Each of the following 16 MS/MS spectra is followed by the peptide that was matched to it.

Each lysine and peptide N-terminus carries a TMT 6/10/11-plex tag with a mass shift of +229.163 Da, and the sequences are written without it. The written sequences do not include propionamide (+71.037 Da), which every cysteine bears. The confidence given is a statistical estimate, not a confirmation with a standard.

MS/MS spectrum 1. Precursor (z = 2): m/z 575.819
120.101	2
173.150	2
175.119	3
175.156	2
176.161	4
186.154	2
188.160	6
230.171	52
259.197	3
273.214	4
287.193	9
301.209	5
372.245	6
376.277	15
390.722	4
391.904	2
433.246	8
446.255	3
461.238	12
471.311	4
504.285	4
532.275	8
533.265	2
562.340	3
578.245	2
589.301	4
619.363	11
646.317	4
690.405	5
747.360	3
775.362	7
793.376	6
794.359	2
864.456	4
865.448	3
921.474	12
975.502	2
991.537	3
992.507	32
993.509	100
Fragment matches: 230.171: whole tag; 259.197: a1; 287.193: b1; 376.277: y1; 433.246: a2; 461.238: b2; 504.285: a3; 532.275: b3; 562.340: y3; 589.301: b4; 619.363: y4; 646.317: b5; 690.405: y5; 775.362: b6; 864.456: y6
Proposed peptides: {"GCAGGEK": 0.99}
Monoisotopic mass: 1149.6218 Da
Bonds covered: 6 of 6
Measured neutral mass: 1149.623 Da
Residues the ladder does not order: none

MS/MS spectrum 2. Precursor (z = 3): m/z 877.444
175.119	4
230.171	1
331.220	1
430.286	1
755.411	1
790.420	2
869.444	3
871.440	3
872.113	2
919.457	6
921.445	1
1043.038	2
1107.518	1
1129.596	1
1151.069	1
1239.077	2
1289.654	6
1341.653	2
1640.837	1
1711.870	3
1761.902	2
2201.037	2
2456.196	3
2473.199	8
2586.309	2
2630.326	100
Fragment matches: 175.119: y1; 230.171: whole tag; 331.220: b1; 430.286: b2; 790.420: b6; 869.444: y7; 871.440: precursor-H2O^3; 919.457: b7; 921.445: b15-NH3^2; 1043.038: b17^2; 1129.596: b9; 1289.654: y10; 1341.653: b11; 1711.870: y14; 1761.902: b14; 2201.037: y19; 2456.196: b20; 2630.326: precursor
Proposed peptides: {"TVSGSEEPLPDTYRPPEELER": 0.90}
Monoisotopic mass: 2629.3074 Da
Bonds covered: 9 of 20
Measured neutral mass: 2629.310 Da
Residues the ladder does not order: S3-E6, P8-L9, P10-D11, T12-R14, P15-E17, E18-E20

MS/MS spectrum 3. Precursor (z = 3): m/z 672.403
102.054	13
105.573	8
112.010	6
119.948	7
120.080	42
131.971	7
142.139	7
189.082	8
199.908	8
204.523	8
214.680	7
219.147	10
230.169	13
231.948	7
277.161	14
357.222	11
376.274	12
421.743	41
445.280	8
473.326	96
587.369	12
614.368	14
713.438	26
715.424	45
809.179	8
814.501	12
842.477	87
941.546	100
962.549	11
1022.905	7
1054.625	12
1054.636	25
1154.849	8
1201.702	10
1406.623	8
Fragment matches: 102.054: imm. E; 120.080: imm. F; 230.169: whole tag; 376.274: y1; 473.326: y2; 587.369: y3; 614.368: b4; 713.438: b5; 715.424: y5; 814.501: y6; 842.477: b6; 941.546: b7; 1054.636: b8; 1201.702: b9
Proposed peptides: {"VGEVVEVIFVGANPK": 0.99}
Monoisotopic mass: 2014.1869 Da
Bonds covered: 10 of 14
Measured neutral mass: 2014.187 Da
Residues the ladder does not order: V1-V4, G11-A12

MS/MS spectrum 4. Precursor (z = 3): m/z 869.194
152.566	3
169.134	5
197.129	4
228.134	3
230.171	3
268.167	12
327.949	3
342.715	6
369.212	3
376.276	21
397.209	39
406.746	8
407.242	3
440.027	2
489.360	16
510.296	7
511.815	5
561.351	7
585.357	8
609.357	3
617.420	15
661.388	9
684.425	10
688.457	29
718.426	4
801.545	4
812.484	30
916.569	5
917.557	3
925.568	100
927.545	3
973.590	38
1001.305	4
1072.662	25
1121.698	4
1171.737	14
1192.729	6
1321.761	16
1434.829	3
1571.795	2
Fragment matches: 169.134: int. PV-CO; 197.129: int. PV; 228.134: int. QV; 230.171: whole tag; 268.167: int. PVA; 376.276: y1; 397.209: int. PVAE; 489.360: y2; 510.296: int. PVAEI; 585.357: b4; 617.420: y3; 684.425: b5; 688.457: y4; 801.545: y5; 812.484: b6; 916.569: y6; 925.568: b7; 973.590: y7; 1072.662: y8; 1121.698: b9; 1171.737: y9; 1192.729: b10; 1321.761: b11
Proposed peptides: {"AGQVVQIPVAEIVVGDIAQIK": 0.99}
Monoisotopic mass: 2604.5620 Da
Bonds covered: 16 of 20
Measured neutral mass: 2604.560 Da
Residues the ladder does not order: A1-V4, P8-V9

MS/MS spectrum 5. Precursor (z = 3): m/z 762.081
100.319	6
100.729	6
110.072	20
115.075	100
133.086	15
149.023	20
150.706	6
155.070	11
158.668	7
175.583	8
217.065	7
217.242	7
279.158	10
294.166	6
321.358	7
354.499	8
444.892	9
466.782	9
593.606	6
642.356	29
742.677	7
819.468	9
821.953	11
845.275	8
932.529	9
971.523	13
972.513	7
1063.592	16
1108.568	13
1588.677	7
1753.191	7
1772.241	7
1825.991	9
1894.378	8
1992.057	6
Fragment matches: 110.072: imm. H; 642.356: y6; 819.468: b5; 821.953: b12^2; 932.529: b6; 971.523: y9; 1063.592: b7; 1108.568: y10
Proposed peptides: {"NSIFQLMIHTLDPLAEGR": 0.90}
Monoisotopic mass: 2283.2248 Da
Bonds covered: 6 of 17
Measured neutral mass: 2283.221 Da
Residues the ladder does not order: N1-Q5, T10-D12, P13-R18

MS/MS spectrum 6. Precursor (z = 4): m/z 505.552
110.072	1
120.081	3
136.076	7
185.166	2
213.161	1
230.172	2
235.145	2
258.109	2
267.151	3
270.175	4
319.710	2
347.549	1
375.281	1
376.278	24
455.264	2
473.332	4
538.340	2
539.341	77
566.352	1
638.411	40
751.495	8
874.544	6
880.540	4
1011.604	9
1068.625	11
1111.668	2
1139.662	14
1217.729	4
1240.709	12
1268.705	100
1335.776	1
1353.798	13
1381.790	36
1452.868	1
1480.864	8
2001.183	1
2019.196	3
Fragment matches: 110.072: imm. H; 136.076: imm. Y; 185.166: int. IV-CO; 213.161: int. IV; 230.172: whole tag; 258.109: int. GAE; 270.175: y2^2; 319.710: y3^2; 376.278: y1; 539.341: y2; 638.411: y3; 751.495: y4; 874.544: b4; 880.540: y5; 1011.604: b5; 1068.625: b6; 1111.668: a7; 1139.662: b7; 1240.709: a8; 1268.705: b8; 1353.798: a9; 1381.790: b9; 1452.868: a10; 1480.864: b10; 2019.196: precursor
Proposed peptides: {"AKTDHGAEIVYK": 0.99}
Monoisotopic mass: 2018.1769 Da
Bonds covered: 8 of 11
Measured neutral mass: 2018.179 Da
Residues the ladder does not order: A1-D4

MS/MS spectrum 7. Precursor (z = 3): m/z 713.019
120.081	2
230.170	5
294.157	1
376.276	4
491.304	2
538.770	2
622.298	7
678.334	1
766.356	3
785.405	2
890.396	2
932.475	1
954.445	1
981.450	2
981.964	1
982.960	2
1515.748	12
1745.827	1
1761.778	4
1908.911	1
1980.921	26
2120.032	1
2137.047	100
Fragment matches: 120.081: imm. F; 230.170: whole tag; 376.276: y1; 491.304: y2; 538.770: b8^2; 622.298: b3; 766.356: b5; 785.405: y4; 932.475: y5; 1515.748: y11; 1761.778: b13; 2137.047: precursor
Proposed peptides: {"YNDGSPGREFYMDK": 0.99}
Monoisotopic mass: 2136.0352 Da
Bonds covered: 7 of 13
Measured neutral mass: 2136.035 Da
Residues the ladder does not order: Y1-D3, G4-S5, P6-R8, Y11-M12

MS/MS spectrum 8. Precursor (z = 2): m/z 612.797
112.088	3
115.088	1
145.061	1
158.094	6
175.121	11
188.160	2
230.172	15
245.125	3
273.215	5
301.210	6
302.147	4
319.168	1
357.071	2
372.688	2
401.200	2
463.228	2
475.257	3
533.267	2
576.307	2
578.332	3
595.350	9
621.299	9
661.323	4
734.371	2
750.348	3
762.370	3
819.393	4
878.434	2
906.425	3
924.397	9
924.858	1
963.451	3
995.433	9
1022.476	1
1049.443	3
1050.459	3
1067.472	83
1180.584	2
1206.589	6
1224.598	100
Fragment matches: 112.088: imm. R-NH3; 158.094: y1-NH3; 175.121: y1; 230.172: whole tag; 245.125: y2-NH3; 273.215: a1; 301.210: b1; 302.147: y3-NH3; 463.228: y5; 475.257: b2; 576.307: a3; 621.299: y7; 661.323: b4; 734.371: a5; 750.348: y8; 762.370: b5; 819.393: b6; 878.434: a7; 906.425: b7; 924.397: y9; 963.451: b8; 1224.598: precursor
Proposed peptides: {"ACEGTGSGSR": 0.99}
Monoisotopic mass: 1223.5767 Da
Bonds covered: 9 of 9
Measured neutral mass: 1223.579 Da
Residues the ladder does not order: none

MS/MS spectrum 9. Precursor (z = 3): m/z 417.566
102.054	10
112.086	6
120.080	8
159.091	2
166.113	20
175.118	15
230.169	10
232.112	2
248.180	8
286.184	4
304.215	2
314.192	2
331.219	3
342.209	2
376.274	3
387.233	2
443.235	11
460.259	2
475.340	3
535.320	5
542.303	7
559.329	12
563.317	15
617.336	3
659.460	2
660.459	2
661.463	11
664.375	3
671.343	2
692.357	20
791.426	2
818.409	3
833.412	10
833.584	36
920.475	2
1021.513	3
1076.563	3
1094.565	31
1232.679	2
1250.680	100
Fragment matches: 102.054: imm. E; 112.086: imm. R-NH3; 120.080: imm. F; 159.091: imm. W; 166.113: y2^2; 175.118: y1; 230.169: whole tag; 314.192: y2-NH3; 331.219: y2; 443.235: y3-NH3; 460.259: y3; 535.320: a2; 542.303: y4-NH3; 559.329: y4; 563.317: b2; 671.343: y5-NH3; 692.357: b3; 791.426: b4; 818.409: y6-NH3; 920.475: b5; 1076.563: b6; 1250.680: precursor
Proposed peptides: {"WFEVERR": 0.99}
Monoisotopic mass: 1249.6770 Da
Bonds covered: 5 of 6
Measured neutral mass: 1249.676 Da
Residues the ladder does not order: W1-F2

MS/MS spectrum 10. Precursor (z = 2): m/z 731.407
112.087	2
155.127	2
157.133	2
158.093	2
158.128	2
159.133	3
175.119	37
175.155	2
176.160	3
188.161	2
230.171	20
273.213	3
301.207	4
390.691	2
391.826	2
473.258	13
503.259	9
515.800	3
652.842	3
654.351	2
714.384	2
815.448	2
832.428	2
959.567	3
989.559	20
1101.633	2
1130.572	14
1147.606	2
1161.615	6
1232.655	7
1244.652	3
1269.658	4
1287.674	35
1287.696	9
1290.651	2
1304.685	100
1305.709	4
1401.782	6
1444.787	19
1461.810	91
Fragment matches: 112.087: imm. R-NH3; 158.093: y1-NH3; 175.119: y1; 230.171: whole tag; 273.213: a1; 301.207: b1; 473.258: b3; 503.259: y5; 515.800: b6^2; 959.567: b5; 989.559: y7; 1101.633: b7; 1161.615: y9; 1287.696: b9; 1461.810: precursor
Proposed peptides: {"AGDKEAAADR": 0.99}
Monoisotopic mass: 1460.7989 Da
Bonds covered: 6 of 9
Measured neutral mass: 1460.799 Da
Residues the ladder does not order: G2-D3, K4-E5, A8-D9

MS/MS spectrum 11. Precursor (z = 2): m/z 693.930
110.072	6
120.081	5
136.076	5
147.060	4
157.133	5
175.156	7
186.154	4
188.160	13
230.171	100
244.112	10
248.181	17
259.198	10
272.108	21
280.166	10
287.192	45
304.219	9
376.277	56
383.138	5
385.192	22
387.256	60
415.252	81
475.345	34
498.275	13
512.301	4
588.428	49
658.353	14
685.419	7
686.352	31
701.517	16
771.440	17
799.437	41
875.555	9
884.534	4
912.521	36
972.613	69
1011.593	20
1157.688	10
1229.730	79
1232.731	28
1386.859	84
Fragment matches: 230.171: whole tag; 244.112: int. PC-CO; 259.198: a1; 272.108: int. PC; 287.192: b1; 376.277: y1; 385.192: int. PCI; 387.256: a2; 415.252: b2; 475.345: y2; 498.275: int. PCIL; 512.301: b3; 588.428: y3; 658.353: a4; 685.419: precursor-NH3^2; 686.352: b4; 701.517: y4; 771.440: a5; 799.437: b5; 875.555: y5; 912.521: b6; 972.613: y6; 1011.593: b7; 1386.859: precursor
Proposed peptides: {"GQPCILVK": 0.99}
Monoisotopic mass: 1385.8470 Da
Bonds covered: 7 of 7
Measured neutral mass: 1385.845 Da
Residues the ladder does not order: none

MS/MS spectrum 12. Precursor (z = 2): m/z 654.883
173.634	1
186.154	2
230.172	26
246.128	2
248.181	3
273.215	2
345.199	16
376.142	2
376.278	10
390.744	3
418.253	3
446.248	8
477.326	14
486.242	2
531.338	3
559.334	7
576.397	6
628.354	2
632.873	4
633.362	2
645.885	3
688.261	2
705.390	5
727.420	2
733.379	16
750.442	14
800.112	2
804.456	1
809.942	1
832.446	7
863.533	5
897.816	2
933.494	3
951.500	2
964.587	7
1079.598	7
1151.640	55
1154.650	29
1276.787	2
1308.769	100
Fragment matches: 230.172: whole tag; 345.199: b1; 376.278: y1; 418.253: a2; 446.248: b2; 477.326: y2; 531.338: a3; 559.334: b3; 576.397: y3; 645.885: precursor-H2O^2; 733.379: b4; 750.442: y4; 804.456: a5; 832.446: b5; 863.533: y5; 933.494: b6; 1308.769: precursor
Proposed peptides: {"DTLCVTK": 0.99}
Monoisotopic mass: 1307.7525 Da
Bonds covered: 6 of 6
Measured neutral mass: 1307.751 Da
Residues the ladder does not order: none

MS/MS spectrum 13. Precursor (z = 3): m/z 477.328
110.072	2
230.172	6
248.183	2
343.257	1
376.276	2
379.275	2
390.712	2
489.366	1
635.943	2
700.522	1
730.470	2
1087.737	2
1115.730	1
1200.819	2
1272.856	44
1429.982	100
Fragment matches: 230.172: whole tag; 343.257: b1; 376.276: y1; 379.275: b3^2; 489.366: y2; 700.522: b2; 730.470: y5; 1087.737: y6; 1429.982: precursor
Proposed peptides: {"LKGPSLK": 0.90}
Monoisotopic mass: 1428.9637 Da
Bonds covered: 5 of 6
Measured neutral mass: 1428.962 Da
Residues the ladder does not order: P4-S5

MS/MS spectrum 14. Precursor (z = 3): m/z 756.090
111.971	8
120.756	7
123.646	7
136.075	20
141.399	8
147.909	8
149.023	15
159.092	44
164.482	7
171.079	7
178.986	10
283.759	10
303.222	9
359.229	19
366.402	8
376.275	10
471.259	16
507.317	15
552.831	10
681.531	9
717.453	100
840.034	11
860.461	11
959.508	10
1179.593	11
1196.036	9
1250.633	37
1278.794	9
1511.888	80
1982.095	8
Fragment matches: 136.075: imm. Y; 159.092: imm. W; 359.229: y4^2; 376.275: y1; 507.317: y2; 717.453: y4; 860.461: b6; 959.508: b7; 1179.593: b9; 1250.633: b10
Proposed peptides: {"EALETSVGYAWLPLMK": 0.90}
Monoisotopic mass: 2265.2485 Da
Bonds covered: 7 of 15
Measured neutral mass: 2265.248 Da
Residues the ladder does not order: E1-S6, G8-Y9, W11-L12, P13-L14

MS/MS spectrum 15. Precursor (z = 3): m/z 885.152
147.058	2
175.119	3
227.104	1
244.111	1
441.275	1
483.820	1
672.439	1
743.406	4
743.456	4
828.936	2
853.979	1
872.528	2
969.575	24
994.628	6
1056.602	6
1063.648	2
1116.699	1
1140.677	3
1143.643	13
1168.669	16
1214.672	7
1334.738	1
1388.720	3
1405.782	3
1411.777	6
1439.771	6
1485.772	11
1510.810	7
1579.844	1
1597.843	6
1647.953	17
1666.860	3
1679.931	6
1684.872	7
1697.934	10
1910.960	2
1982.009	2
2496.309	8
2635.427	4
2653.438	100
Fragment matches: 175.119: y1; 227.104: int. PE; 441.275: b6^2; 672.439: y6; 872.528: y8; 969.575: y9; 994.628: b7; 1056.602: y10; 1140.677: a8; 1143.643: y11; 1168.669: b8; 1214.672: y12; 1388.720: y13; 1411.777: a10; 1439.771: b10; 1485.772: y14; 1510.810: b11; 1579.844: b12-H2O; 1597.843: b12; 1666.860: b13-H2O; 1684.872: b13; 1910.960: b15; 1982.009: b16; 2653.438: precursor
Proposed peptides: {"GLRPEVICPCASSPEALTVAIR": 0.99}
Monoisotopic mass: 2652.4294 Da
Bonds covered: 12 of 21
Measured neutral mass: 2652.434 Da
Residues the ladder does not order: G1-V6, L17-I21

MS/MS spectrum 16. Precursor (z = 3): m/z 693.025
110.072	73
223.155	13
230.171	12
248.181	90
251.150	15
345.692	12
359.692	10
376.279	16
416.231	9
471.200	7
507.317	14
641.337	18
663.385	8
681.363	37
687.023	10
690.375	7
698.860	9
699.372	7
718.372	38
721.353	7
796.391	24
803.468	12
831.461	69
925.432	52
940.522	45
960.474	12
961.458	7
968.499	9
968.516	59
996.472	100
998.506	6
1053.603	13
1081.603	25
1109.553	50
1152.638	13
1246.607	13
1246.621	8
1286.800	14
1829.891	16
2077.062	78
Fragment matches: 110.072: imm. H; 223.155: int. HL-CO; 230.171: whole tag; 251.150: int. HL; 359.692: b4^2; 376.279: y1; 416.231: b5^2; 507.317: y2; 641.337: b9^2; 681.363: y3; 687.023: precursor-H2O^3; 690.375: a4; 698.860: b10^2; 718.372: b4; 796.391: y4; 803.468: a5; 831.461: b5; 925.432: y5; 940.522: a6; 968.516: b6; 996.472: y6; 1053.603: a7; 1081.603: b7; 1109.553: y7; 1152.638: b8; 1246.607: y8; 2077.062: precursor
Proposed peptides: {"YSTHLHLAEDCMK": 0.99}
Monoisotopic mass: 2076.0538 Da
Bonds covered: 9 of 12
Measured neutral mass: 2076.053 Da
Residues the ladder does not order: Y1-H4

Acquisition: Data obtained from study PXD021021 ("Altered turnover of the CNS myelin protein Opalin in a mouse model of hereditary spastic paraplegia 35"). Derived from Mus musculus. Proteolysis was carried out with trypsin. The instrument in this experiment was LTQ Orbitrap Velos. Peaks come from MaxQuant's processed lists, in which most multiply charged fragments are given as 1+.